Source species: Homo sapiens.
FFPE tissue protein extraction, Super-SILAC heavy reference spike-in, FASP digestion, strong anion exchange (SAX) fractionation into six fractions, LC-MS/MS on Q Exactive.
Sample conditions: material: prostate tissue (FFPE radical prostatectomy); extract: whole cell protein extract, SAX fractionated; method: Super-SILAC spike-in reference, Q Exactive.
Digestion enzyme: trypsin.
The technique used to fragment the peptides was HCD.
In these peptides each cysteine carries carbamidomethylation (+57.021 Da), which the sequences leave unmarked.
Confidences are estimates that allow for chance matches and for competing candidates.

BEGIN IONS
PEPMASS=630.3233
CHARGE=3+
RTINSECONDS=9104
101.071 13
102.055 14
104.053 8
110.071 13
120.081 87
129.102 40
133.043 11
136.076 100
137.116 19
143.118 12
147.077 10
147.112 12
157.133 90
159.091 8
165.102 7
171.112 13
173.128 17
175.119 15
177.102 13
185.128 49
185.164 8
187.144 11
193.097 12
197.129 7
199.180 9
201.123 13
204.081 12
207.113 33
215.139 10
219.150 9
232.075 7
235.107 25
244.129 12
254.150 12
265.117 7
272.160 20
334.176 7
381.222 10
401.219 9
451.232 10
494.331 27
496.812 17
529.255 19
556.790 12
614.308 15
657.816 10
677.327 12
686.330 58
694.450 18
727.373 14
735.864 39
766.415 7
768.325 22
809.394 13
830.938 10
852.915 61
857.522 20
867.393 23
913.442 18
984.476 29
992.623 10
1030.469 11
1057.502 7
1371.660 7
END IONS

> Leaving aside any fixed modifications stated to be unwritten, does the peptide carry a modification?
Affirmative: deamidation on N8.

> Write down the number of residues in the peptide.
17 residues in total.

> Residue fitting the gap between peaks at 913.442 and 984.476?
The separation is 71.034, consistent with alanine (A) at residue mass 71.037.

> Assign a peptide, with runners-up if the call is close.
#1 AISFVGSN[Deamidated]KAGEYIFER	0.99

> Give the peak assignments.
ion	m/z
y1	175.119
y3	451.232
y5	727.373
y7	913.442
y8	984.476
y9++	556.790
y10++	614.308
y11++	657.816
y12	1371.660
y12++	686.330
y13++	735.864
y14++	809.394
y15++	852.915
b2	185.128
b3	272.160
y12-H2O++	677.327
b3-H2O	254.150
b4-H2O	401.219
a2	157.133
int. IS-CO	173.128
int. IS	201.123
int. SF-CO	207.113
int. SF	235.107
int. N[Deamidated]K	244.129
int. SFV	334.176
imm(E)	102.055
imm(F)	120.081
imm(Y)	136.076

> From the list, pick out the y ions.
y1, y3, y5, y7, y8, y9, y10, y11, y12, y13, y14 and y15.